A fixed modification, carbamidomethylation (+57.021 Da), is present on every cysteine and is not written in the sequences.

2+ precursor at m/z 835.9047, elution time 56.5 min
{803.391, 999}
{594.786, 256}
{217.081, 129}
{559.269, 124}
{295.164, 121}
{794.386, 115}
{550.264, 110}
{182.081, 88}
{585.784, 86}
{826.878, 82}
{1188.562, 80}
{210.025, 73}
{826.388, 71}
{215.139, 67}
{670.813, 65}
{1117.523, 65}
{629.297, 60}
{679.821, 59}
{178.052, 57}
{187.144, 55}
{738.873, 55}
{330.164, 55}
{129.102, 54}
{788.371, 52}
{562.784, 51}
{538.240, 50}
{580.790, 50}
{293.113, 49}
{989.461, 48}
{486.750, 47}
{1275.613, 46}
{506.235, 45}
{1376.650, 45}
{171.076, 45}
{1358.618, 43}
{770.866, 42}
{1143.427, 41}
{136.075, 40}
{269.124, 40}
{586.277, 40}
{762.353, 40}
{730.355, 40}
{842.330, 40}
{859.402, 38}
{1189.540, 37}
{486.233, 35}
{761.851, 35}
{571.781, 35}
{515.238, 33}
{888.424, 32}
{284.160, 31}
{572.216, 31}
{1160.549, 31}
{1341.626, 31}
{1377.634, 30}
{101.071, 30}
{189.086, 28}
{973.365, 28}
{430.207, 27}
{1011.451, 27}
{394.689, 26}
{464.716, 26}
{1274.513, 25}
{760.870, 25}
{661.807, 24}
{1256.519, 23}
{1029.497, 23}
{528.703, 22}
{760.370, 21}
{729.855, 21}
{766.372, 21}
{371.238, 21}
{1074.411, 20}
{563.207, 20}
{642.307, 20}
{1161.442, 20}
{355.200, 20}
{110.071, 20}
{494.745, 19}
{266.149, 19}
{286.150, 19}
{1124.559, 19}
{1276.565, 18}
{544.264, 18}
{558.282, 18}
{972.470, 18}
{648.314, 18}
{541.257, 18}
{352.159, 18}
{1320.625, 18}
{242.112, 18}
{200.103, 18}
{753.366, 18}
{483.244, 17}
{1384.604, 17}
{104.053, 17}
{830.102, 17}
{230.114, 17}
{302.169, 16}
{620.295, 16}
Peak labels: 182.081 y1, 295.164 y2, 483.244 y4, 1341.626 y12, 217.081 b2, 330.164 b3, 888.424 b8, 989.461 b9, 1117.523 b10, 559.269 b10^2, 1188.562 b11, 594.786 b11^2, 1275.613 b12, 1376.650 b13, 486.233 b9-18^2, 550.264 b10-18^2, 1124.559 b11-64, 585.784 b11-18^2, 586.277 b11-17^2, 629.297 b12-18^2, 1358.618 b13-18, 679.821 b13-18^2, 189.086 a2, 302.169 a3, 101.071 imm(Q), 104.053 imm(M), 136.075 imm(Y)
Likeliest peptide: TDLPSRM(+15.99)ATQASTLY
Probability correct: 99%
Not ruled out: none in contention
Modifications: oxidation on M7
Molecular formula: C70H115N19O26S
Monoisotopic mass: 1669.7981 Da
Protein's organism: Homo sapiens
Measured neutral mass: 1669.795 Da

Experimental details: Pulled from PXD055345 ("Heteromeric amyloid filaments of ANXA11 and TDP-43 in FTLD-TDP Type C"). This one is from Homo sapiens. Experimental condition: material: prefrontal cortex, sarkosyl-insoluble filament extract; clinical group: FTLD-TDP type C; extract: sarkosyl-insoluble, chymotrypsin digest; fraction: 4. The protease used was chymotrypsin. Instrument used: Q Exactive Plus. Fragmentation used: HCD.